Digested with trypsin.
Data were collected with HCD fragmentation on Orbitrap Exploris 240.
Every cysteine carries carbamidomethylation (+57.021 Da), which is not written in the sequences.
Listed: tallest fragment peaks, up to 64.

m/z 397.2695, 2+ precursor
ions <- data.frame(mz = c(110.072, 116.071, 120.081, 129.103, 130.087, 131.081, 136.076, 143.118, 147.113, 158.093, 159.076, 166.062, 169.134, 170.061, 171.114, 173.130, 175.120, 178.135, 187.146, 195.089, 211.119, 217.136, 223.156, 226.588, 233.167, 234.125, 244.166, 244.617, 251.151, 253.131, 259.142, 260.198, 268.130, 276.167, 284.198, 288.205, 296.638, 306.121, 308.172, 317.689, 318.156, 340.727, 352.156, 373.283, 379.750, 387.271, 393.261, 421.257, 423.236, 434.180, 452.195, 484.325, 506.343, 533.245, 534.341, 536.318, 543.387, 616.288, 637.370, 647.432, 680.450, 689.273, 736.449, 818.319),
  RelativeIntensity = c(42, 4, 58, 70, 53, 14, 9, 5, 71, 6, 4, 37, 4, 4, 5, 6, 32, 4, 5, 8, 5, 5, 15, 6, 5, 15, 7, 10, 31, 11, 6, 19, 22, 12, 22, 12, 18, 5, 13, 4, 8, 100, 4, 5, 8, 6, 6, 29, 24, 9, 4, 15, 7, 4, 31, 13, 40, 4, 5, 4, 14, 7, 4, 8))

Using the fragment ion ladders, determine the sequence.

The neutral mass calculated from the precursor m/z 397.2695 and charge 2+ is 792.524 Da.

Here is the y series, read from the C-terminus and starting from water plus a proton (19.018):
y1 147.113: +128.095 = K
y2 260.198: +113.085 = L/I
y3 373.283: +113.085 = L/I
y5 543.387: +170.104 = a gap that fits A + V, or G + L/I (order open)
y6 680.450: +137.063 = H
What is left from the last y ion to MH+: 113.08 = L/I

b series, N-terminal residue first, counted from a proton (1.007):
b2 251.151: +250.144 = a gap that fits H + L/I (order open)
b3 308.172: +57.021 = G
b4 421.257: +113.085 = L/I
b5 534.341: +113.084 = L/I
b6 647.432: +113.091 = L/I
MH+ less water exceeds the last b ion by 128.09, corresponding to K

Match = IHGLLLK, mass (calc.) = 792.522 Da. Caveat: nothing in these steps tells L from I.

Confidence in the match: 0.98
Labelled peaks:
147.113: y1
260.198: y2
373.283: y3
543.387: y5
680.450: y6
340.727: y6^2
251.151: b2
308.172: b3
421.257: b4
534.341: b5
647.432: b6
129.103: y1-H2O
130.087: y1-NH3
223.156: a2
393.261: a4
506.343: a5
143.118: int(GL-CO)
171.114: int(GL)
195.089: int(HG)
284.198: int(GLL)
110.072: imm(H)